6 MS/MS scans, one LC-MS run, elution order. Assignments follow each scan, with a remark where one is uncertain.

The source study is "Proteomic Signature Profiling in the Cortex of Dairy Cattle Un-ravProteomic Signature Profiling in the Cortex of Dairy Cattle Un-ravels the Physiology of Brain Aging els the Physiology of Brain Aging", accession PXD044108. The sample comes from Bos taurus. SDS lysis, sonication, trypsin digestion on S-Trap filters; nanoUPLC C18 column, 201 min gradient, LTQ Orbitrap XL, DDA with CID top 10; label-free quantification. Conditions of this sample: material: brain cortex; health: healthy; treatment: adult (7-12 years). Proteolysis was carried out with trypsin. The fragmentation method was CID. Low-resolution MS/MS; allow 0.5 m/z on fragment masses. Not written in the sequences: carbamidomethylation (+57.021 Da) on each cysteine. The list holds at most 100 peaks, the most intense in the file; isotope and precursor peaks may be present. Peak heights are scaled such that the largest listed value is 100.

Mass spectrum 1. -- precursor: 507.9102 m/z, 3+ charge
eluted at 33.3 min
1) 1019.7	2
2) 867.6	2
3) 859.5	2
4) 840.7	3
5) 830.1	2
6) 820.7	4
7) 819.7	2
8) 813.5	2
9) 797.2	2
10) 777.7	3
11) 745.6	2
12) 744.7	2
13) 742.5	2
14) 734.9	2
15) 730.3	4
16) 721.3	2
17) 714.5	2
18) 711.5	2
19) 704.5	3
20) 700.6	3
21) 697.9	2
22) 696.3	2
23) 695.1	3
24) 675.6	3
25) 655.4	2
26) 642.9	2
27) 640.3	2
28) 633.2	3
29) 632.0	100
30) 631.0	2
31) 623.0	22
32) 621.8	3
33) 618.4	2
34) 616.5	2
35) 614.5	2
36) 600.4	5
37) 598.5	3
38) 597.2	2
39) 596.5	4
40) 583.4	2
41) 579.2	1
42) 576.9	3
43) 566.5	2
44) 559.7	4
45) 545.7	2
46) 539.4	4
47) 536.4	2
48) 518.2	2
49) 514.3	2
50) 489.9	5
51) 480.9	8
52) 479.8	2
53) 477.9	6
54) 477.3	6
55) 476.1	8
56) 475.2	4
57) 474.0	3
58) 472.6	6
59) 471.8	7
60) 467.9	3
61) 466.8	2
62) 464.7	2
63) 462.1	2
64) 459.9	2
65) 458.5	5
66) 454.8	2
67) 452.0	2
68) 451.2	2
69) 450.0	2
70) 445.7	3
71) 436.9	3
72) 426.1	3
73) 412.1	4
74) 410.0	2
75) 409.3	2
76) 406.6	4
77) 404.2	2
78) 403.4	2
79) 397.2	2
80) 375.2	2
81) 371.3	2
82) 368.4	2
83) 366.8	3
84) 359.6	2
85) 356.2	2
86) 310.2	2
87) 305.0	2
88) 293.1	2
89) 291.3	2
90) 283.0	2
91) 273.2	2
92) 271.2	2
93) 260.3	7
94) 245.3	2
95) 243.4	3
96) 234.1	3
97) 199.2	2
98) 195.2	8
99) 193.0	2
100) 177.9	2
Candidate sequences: unidentified

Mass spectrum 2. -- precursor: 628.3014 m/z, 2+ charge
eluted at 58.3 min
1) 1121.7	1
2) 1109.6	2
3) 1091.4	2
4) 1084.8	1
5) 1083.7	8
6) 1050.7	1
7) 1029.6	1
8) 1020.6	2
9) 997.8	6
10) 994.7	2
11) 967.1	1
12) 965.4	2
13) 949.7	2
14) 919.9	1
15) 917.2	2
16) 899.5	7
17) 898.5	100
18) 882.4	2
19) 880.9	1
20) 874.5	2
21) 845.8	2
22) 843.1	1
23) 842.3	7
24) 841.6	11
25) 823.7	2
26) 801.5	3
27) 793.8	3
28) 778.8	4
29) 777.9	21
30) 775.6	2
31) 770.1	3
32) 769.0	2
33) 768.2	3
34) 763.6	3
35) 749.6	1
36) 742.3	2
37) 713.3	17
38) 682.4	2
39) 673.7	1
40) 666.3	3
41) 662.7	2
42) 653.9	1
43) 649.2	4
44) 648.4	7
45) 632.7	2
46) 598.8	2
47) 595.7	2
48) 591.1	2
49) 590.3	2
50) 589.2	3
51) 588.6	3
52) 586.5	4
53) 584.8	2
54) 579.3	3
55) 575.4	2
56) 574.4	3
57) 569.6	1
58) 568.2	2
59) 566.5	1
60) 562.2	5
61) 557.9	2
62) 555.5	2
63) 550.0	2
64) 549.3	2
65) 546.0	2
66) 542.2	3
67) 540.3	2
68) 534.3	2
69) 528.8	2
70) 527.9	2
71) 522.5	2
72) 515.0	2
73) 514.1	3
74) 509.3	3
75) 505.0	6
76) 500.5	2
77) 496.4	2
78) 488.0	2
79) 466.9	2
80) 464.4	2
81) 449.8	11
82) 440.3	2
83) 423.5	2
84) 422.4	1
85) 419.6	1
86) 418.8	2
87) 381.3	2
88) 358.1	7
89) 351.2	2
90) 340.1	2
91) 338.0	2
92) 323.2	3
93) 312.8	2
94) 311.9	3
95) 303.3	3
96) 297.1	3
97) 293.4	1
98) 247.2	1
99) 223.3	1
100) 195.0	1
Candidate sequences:
1) ATGQPYEQYAK: 75%
Assignments: 381.3: y(3), 509.3: y(4), 801.5: y(6), 898.5: y(7), 449.8: y(7)^2, 1083.7: y(9), 358.1: b(4), 1109.6: b(10), 1020.6: b(9)-18, 899.5: y(7) 13C, 1084.8: y(9) 13C

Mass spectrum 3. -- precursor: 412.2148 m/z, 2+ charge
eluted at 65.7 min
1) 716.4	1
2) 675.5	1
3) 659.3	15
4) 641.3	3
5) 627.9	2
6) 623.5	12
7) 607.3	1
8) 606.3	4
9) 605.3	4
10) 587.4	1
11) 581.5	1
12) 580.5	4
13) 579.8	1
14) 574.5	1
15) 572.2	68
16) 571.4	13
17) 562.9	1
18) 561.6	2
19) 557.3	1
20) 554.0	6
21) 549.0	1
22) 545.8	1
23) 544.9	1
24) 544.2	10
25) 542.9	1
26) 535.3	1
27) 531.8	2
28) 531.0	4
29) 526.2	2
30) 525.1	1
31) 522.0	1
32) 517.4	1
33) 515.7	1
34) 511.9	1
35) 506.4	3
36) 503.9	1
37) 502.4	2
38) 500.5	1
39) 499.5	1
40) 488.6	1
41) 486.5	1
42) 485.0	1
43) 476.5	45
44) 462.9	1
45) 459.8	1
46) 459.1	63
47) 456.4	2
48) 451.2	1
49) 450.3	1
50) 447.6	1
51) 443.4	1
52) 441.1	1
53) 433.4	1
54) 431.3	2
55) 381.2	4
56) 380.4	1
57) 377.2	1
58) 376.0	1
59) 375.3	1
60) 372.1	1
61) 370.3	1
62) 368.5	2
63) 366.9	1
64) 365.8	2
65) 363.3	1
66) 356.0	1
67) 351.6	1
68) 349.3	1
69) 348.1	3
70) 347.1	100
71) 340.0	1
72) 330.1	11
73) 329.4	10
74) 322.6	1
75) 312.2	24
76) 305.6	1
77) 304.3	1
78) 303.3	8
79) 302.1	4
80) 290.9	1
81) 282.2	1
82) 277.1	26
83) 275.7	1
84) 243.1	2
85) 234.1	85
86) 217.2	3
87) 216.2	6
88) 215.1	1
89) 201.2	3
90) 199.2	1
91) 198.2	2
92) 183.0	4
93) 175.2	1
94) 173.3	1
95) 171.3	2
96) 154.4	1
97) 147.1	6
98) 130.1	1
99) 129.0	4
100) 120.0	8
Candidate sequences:
1) EAFEISK: 90%
Modifications: none
Intensity explained: 64%
Assignments: 147.1: y(1), 234.1: y(2), 347.1: y(3), 476.5: y(4), 623.5: y(5), 312.2: y(5)^2, 201.2: b(2), 129.0: y(1)-18, 216.2: y(2)-18, 605.3: y(5)-18, 606.3: y(5)-17, 303.3: y(5)-18^2, 183.0: b(2)-18, 572.2: b(5)-18, 659.3: b(6)-18, 330.1: b(3)-18 or y(3)-17, 120.0: immonium F, 607.3: y(5)-17 13C

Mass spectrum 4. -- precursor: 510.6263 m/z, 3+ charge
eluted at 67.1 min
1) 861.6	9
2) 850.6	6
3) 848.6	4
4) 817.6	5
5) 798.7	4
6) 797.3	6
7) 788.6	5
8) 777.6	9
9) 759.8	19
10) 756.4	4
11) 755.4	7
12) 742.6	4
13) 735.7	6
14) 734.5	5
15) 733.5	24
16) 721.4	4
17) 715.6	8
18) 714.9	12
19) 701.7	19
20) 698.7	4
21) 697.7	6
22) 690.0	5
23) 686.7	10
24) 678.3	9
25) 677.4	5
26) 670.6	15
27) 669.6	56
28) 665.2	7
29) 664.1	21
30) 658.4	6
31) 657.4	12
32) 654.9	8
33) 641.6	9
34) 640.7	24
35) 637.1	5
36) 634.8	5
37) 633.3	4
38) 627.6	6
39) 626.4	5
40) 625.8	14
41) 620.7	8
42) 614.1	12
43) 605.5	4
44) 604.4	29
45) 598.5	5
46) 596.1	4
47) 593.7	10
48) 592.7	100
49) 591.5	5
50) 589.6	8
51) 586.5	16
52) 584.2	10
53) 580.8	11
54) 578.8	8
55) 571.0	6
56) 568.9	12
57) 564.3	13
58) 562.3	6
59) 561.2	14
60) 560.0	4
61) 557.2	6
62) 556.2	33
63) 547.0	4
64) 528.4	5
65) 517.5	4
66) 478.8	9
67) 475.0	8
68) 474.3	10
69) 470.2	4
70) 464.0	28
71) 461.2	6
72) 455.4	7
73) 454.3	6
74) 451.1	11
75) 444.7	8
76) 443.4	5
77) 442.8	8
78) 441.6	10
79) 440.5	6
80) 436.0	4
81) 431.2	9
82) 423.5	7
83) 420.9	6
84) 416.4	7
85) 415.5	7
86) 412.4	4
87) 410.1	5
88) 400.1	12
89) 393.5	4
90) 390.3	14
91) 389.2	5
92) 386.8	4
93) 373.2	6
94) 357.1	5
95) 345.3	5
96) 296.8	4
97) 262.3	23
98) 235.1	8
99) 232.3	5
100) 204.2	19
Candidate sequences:
1) GRTQLLKETIGEGK: 85%
Modifications: none
Intensity explained: 26%
Assignments: 204.2: y(2), 390.3: y(4), 604.4: y(6), 733.5: y(7), 861.6: y(8), 556.2: b(5), 669.6: b(6), 464.0: b(8)^2, 664.1: b(12)^2, 557.2: b(5) 13C, 605.5: y(6) 13C, 670.6: b(6) 13C, 734.5: y(7) 13C

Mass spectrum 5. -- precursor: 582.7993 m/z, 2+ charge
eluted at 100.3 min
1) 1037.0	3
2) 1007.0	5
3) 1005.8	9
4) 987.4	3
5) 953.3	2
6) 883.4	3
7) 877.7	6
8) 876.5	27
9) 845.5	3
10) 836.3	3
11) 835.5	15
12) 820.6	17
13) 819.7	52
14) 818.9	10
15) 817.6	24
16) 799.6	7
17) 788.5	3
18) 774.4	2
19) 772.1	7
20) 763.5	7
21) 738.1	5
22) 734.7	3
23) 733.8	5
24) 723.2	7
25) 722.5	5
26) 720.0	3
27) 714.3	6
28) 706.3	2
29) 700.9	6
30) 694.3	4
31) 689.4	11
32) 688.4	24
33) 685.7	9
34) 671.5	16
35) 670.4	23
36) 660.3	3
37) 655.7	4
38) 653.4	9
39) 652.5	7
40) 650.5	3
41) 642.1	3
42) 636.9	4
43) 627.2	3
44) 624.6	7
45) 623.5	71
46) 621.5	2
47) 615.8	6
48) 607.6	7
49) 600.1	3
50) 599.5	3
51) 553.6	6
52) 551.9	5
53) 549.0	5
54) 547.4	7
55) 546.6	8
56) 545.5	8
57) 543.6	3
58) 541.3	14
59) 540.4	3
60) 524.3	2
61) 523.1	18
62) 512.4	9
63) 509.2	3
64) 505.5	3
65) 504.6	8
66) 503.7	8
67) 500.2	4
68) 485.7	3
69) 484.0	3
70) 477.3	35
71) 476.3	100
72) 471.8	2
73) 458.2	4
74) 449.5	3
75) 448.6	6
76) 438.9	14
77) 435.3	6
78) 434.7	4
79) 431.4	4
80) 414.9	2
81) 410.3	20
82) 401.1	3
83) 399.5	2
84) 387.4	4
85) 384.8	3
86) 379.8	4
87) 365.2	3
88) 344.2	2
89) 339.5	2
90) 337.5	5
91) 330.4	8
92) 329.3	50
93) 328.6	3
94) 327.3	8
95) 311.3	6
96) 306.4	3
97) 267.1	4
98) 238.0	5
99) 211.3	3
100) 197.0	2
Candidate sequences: none found

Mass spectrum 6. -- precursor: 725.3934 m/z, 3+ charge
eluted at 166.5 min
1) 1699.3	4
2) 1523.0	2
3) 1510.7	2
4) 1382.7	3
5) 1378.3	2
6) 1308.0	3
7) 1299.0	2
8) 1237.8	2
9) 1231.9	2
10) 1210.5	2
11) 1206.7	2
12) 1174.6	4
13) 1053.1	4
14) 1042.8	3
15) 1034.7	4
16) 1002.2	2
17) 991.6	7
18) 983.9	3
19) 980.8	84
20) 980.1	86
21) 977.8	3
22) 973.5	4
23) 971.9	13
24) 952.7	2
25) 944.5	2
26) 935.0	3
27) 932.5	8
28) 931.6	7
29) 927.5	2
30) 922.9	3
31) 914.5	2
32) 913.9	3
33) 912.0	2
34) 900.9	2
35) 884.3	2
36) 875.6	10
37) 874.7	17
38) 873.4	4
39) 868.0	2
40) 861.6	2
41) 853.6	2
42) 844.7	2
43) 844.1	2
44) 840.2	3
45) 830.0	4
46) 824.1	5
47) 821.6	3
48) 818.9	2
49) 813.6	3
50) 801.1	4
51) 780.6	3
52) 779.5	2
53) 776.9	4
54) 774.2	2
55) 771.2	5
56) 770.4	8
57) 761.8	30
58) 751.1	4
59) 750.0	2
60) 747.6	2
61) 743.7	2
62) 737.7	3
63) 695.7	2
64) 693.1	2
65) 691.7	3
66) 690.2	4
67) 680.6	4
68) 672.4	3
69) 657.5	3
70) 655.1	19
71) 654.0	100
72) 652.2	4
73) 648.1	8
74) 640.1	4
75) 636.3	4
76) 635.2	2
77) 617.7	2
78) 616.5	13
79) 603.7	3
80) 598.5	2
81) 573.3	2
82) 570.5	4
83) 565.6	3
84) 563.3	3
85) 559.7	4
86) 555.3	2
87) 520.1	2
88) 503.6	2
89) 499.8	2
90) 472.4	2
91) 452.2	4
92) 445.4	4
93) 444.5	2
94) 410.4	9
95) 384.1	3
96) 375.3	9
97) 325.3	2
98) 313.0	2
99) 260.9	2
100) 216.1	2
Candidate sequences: no peptide assigned